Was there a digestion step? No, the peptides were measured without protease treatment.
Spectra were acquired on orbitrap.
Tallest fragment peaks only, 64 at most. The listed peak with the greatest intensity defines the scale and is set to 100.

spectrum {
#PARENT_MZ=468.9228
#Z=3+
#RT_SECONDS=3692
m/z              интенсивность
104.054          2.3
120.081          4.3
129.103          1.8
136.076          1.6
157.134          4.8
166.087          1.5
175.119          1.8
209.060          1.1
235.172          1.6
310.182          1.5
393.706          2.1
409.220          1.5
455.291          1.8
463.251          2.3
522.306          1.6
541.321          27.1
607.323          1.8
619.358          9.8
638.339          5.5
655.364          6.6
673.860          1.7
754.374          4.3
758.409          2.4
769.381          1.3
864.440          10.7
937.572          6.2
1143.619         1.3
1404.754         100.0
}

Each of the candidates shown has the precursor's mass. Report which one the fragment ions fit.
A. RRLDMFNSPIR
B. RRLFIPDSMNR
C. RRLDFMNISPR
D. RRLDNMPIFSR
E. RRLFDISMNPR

D, sequence RRLDNMPIFSR. Compare the matched b and y ions: 3 for A, 1 for B, 3 for C, 10 for D and 1 for E.

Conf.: confident
Ion assignments: 175.119 y1 | 409.220 y3 | 522.306 y4 | 619.358 y5 | 310.182 y5^2 | 864.440 y7 | 541.321 b4 | 655.364 b5 | 393.706 b6^2 | 1143.619 b9 | 638.339 b5-17 | 769.381 b6-17 | 463.251 p-17^3 | 1404.754 p | 104.054 imm. M | 120.081 imm. F